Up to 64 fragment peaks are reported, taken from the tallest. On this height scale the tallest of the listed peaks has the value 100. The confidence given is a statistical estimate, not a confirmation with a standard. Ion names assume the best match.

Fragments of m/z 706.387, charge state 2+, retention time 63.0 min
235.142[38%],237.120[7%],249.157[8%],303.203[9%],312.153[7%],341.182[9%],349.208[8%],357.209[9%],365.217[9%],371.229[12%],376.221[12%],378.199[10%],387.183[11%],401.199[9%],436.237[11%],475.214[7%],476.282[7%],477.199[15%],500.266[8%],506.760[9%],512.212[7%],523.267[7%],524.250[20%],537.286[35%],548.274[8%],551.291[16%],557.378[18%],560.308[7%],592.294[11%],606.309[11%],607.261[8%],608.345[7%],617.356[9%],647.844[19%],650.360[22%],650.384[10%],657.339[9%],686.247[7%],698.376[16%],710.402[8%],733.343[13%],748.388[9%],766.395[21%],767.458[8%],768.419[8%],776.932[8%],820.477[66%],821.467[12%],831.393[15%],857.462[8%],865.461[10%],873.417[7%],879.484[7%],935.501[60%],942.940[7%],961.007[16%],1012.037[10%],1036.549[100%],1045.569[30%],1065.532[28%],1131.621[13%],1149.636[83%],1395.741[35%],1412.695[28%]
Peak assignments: 235.14 [a2], 349.21 [y3], 376.22 [b3], 378.20 [int YLT], 387.18 [int TDLG], 436.24 [y4], 537.29 [y5], 592.29 [b5], 647.84 [y12-H2O^2], 650.36 [y6], 820.48 [y8], 857.46 [b8-H2O], 935.50 [y9], 1036.55 [y10], 1045.57 [b10-H2O], 1131.62 [y11-H2O], 1149.64 [y11]
Putative peptide: VYLTDLGLTSTTK (confident, 99%)
Mods: none
Calculated monoisotopic mass: 1410.7606 Da
Cleavages seen: 8 of 12
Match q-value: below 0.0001
Source protein: Uncharacterized protein LOC113095791 isoform X1 (LOC113095791, A0A6P6P8M3)
Protein positions: 176-188
Observed mass: 1410.759 Da
Order taken from the database: V1-Y2, L6-G7, T11-K13

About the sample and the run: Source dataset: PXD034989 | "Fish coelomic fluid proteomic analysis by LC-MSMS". The sample was digested using trypsin. Run on timsTOF Pro.